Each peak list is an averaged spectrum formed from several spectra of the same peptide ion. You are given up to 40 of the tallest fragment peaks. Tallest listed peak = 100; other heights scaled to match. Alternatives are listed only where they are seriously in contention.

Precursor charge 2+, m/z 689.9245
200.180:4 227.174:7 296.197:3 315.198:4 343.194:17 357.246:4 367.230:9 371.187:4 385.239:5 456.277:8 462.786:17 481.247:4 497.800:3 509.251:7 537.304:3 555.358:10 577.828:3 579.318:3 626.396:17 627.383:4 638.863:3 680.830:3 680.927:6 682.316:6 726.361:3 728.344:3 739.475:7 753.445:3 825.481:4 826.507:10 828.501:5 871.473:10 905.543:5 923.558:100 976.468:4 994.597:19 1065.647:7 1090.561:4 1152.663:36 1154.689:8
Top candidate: IISAAPSLAGPLLR
Match probability: 99%
Modified residues: none | Monoisotopic mass: 1377.8344 Da | Intensity explained: 69% | Bond coverage: 7 of 13 | Residues whose order the peaks leave open: S3-A4, G10-R14
Matched peaks:
| m/z | ion |
|---|---|
| 227.17 | b2 |
| 296.20 | b3-H2O |
| 343.19 | ISAA internal |
| 357.25 | a4 |
| 367.23 | b4-H2O |
| 385.24 | b4 |
| 456.28 | b5 |
| 497.80 | y10^2 |
| 555.36 | y5 |
| 626.40 | y6 |
| 739.48 | y7 |
| 753.45 | b8 |
| 826.51 | y8 |
| 905.54 | y9-H2O |
| 923.56 | y9 |
| 994.60 | y10 |
| 1152.66 | y12 |

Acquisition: Sample source (organism): Zea mays. Fragmented by CID.